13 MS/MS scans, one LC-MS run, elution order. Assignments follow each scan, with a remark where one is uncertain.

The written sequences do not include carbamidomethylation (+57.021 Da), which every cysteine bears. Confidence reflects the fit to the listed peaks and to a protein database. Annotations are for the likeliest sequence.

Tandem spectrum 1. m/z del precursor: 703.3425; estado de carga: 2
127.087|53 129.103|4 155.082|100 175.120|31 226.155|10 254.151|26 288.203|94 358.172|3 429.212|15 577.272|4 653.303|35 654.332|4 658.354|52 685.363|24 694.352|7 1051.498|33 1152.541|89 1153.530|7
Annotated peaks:
358.172	y3
429.212	y4
653.303	y6
1051.498	y10
1152.541	y11
155.082	b2
254.151	b3
129.103	y1-H2O
127.087	a2
226.155	a3
694.352	p-H2O^2+
Peptide: GPVTGNNISHAN[-17.0265]NK [very weak, 20%]; GPVTGNNISHANN[-17.0265]K [very weak, 20%]
Localization is not certain.

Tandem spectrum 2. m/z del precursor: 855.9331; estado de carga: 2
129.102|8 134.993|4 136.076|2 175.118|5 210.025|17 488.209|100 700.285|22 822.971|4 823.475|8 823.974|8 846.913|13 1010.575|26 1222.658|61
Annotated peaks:
175.118	y1
1010.575	y9
1222.658	y11
488.209	b4
700.285	b6
846.913	p-NH3^2+
Peptide: RSEDPDFPLQPPVGR isolated at M+1 [weak, 60%]

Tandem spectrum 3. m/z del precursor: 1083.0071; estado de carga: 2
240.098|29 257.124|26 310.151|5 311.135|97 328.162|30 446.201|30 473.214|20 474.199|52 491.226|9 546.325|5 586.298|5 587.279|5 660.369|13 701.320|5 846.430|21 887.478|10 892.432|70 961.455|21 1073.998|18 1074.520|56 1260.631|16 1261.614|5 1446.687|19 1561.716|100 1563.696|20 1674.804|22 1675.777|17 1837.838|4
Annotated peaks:
546.325	y5
660.369	y6
846.430	y8
961.455	y9
1260.631	y11
1446.687	y13
1561.716	y14
1674.804	y15
1837.838	y16
257.124	b2
328.162	b3
491.226	b4
240.098	b2-NH3
310.151	b3-H2O
311.135	b3-NH3
473.214	b4-H2O
474.199	b4-NH3
586.298	b5-H2O
587.279	b5-NH3
701.320	b6-H2O
1073.998	p-H2O^2+
Peptide: QQAYIN[+0.9840]GEWLDADNGQTIK [very strong, 99%]
PTMs: deamidation on N6
Bond coverage: 10 of 18
Protein's organism: Pseudomonas putida
Order taken from the database: G7-E8, W9-L10, A12-D13, G15-K19

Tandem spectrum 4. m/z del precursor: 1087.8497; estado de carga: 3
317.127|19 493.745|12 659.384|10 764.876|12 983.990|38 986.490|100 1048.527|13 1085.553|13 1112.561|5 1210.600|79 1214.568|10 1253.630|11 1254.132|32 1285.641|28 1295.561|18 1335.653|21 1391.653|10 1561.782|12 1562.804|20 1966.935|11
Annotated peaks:
659.384	y5
986.490	y8
493.745	y8^2+
1085.553	y9
1285.641	y11
1966.935	y18
983.990	y18^2+
1112.561	y21^2+
1210.600	y23^2+
1254.132	y24^2+
1335.653	y25^2+
317.127	b3
1295.561	b12
Peptide: VGCFQYSPVEGAPAN[+0.9840]DLGLAEVPDDVKQER [moderate, 80%]

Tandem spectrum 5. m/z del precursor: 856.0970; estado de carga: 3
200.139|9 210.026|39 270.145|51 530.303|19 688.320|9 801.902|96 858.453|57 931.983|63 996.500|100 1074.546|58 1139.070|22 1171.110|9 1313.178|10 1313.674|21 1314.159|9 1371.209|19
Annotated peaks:
530.303	y5
801.902	y15^2+
858.453	y16^2+
931.983	y17^2+
996.500	y18^2+
1074.546	y20^2+
1139.070	y21^2+
270.145	b3-H2O
Peptide: SSIEGVEFICANTDAQALKNIGAR isolated at M+2 [strong, 90%]
PTMs: only the fixed ones
Bond coverage: 7 of 23
Protein's organism: Pseudomonas putida
Order taken from the database: S1-I3, G5-V6, C10-K19, N20-R24

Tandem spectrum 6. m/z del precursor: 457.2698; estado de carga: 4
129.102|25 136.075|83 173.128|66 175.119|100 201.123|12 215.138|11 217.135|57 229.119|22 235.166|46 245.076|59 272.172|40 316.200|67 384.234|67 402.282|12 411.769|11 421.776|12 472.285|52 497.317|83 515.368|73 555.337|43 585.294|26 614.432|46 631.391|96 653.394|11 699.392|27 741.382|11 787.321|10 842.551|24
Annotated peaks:
175.119	y1
402.282	y3
515.368	y4
614.432	y5
842.551	y7
421.776	y7^2+
384.234	b3
497.317	b4
741.382	b6
Peptide: LRNLEDELDLVLVKR isolated at M+1 [very strong, 99%]
PTMs: none
Bond coverage: 8 of 14
Protein's organism: Pseudomonas putida
Order taken from the database: L1-N3, E5-D6, E7-L8, D9-L10, V13-K14

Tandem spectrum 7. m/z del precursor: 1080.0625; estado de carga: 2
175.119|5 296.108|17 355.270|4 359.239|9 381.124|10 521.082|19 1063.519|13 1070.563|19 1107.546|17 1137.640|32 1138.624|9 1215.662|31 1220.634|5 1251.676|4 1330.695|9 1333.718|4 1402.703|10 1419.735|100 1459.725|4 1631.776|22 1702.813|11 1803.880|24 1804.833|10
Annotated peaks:
175.119	y1
359.239	y3
1215.662	y11
1330.695	y12
1459.725	y13
1631.776	y15
1702.813	y16
1803.880	y17
355.270	b3
1070.563	p-H2O^2+
Peptide: KLLTAGDEDGANQLMEIALR isolated at M+1 [strong, 90%]
PTMs: none
Bond coverage: 8 of 19
Protein's organism: Pseudomonas putida
Order taken from the database: K1-L3, G6-D7, G10-I17, A18-L19

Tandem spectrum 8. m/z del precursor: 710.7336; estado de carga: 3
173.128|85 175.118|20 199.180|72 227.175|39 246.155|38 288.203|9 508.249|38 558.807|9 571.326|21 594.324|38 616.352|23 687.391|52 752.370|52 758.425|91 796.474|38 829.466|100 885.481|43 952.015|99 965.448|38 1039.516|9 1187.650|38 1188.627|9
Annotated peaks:
175.118	y1
616.352	y5
687.391	y6
758.425	y7
829.466	y8
571.326	y11^2+
952.015	y17^2+
227.175	b2
558.807	b9^2+
1187.650	b10
594.324	b10^2+
199.180	a2
Peptide: LLFTDRLEQALAAAQANKR isolated at M+1 [very strong, 99%]
PTMs: none
Bond coverage: 9 of 18
Protein's organism: Pseudomonas putida
Order taken from the database: F3-E8, Q15-K18

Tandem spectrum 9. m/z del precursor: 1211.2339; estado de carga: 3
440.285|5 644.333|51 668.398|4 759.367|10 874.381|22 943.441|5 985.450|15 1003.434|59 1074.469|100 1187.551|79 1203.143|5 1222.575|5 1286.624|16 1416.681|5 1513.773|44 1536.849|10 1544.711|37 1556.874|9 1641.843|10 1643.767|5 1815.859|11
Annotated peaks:
644.333	y6
759.367	y7
874.381	y8
1003.434	y9
1074.469	y10
1187.551	y11
1286.624	y12
1544.711	y14
1643.767	y15
1815.859	y17
943.441	b17^2+
985.450	b18-NH3^2+
Peptide: LLAQEEEAERGSNCLNATVEEVLAEDDGPSEVR isolated at M+2 [strong, 85%]
PTMs: only the fixed ones
Bond coverage: 11 of 32
Protein's organism: Pseudomonas putida
Order taken from the database: L1-N16, G28-R33

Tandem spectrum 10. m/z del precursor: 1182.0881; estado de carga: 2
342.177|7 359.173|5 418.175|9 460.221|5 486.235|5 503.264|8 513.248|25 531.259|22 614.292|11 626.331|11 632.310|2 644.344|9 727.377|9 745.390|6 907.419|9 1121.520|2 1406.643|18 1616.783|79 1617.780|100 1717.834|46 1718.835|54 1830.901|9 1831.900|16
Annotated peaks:
907.419	y8
1121.520	y10
1406.643	y13
1616.783	y15
1717.834	y16
1830.901	y17
418.175	b5
531.259	b6
644.344	b7
745.390	b8
513.248	b6-H2O
626.331	b7-H2O
727.377	b8-H2O
503.264	a6
359.173	internal GGML
1617.780	y15 isotope
1718.835	y16 isotope
1831.900	y17 isotope
Peptide: ATGGMLITPIGLDDVSQAEDMVK isolated at M+2 [moderate, 75%]; ATGGMLITPLGLDDVSQAEDMVK isolated at M+2 [very weak, 15%]
These differ only by I and L, which have the same mass.

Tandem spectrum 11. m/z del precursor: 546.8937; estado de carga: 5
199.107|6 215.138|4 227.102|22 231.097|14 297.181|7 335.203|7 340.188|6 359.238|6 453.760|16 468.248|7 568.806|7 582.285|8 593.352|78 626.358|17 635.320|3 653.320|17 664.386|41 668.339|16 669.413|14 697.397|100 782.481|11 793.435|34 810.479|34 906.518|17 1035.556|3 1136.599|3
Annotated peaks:
359.238	y3
593.352	y5
297.181	y5^2+
664.386	y6
793.435	y7
906.518	y8
453.760	y8^2+
1035.556	y9
1136.599	y10
568.806	y10^2+
626.358	b6
697.397	b7
810.479	b8
782.481	a8
199.107	internal PE-CO
227.102	internal PE
231.097	internal TE
340.188	internal LPE
582.285	internal PELQN
653.320	internal PELQNA
Peptide: LRDALGALPELQNAMTELEAPHLAR isolated at M+1 [strong, 85%]
PTMs: none
Bond coverage: 10 of 24
Protein's organism: Pseudomonas putida
Order taken from the database: L1-G6, P9-M15, P21-H22, L23-R25

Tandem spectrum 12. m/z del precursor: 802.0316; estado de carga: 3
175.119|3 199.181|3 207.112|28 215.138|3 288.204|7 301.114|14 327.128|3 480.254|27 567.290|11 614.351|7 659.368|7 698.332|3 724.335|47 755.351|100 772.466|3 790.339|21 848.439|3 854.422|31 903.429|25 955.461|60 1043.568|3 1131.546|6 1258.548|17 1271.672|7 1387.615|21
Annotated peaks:
175.119	y1
480.254	y4
567.290	y5
698.332	y6
755.351	y7
854.422	y8
955.461	y9
1258.548	y12
1387.615	y13
790.339	b9
903.429	b10
Peptide: VM[+15.9949]SAADAAGLIEDGMTVGMSGFTR isolated at M+1 [strong, 90%]
PTMs: oxidation on M2
Bond coverage: 11 of 23
Protein's organism: Pseudomonas putida
Order taken from the database: V1-G9, D13-M15, G21-T23

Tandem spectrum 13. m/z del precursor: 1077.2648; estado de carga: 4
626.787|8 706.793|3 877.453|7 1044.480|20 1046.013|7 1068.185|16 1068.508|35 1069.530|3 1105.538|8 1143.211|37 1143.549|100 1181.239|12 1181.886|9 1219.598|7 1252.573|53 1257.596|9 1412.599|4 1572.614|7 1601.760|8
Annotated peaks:
877.453	y8
1601.760	y28^2+
1068.185	y28^3+
1143.211	y30^3+
1143.549	y30^3+ isotope
Peptide: SFEGLNDLPQPTFESHALTEPNNFVEHFIDSSGVVSWR isolated at M+3 [weak, 40%]; SFEGLN[+0.9840]DLPQPTFESHALTEPNNFVEHFIDSSGVVSWR isolated at M+2 [very weak, 5%]
A deamidated peptide is hard to tell from a heavier isotope of the unmodified one.

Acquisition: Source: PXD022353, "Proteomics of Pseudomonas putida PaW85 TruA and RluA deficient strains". Sample origin: Pseudomonas putida KT2440. The sample: strain: PaW85 (KT2440 isogenic); material: whole cells; genotype: truA deletion; medium: M9 glucose + casamino acids; time: mid-log phase. Proteolysis was carried out with trypsin. The experiment used LTQ Orbitrap XL as its mass spectrometer.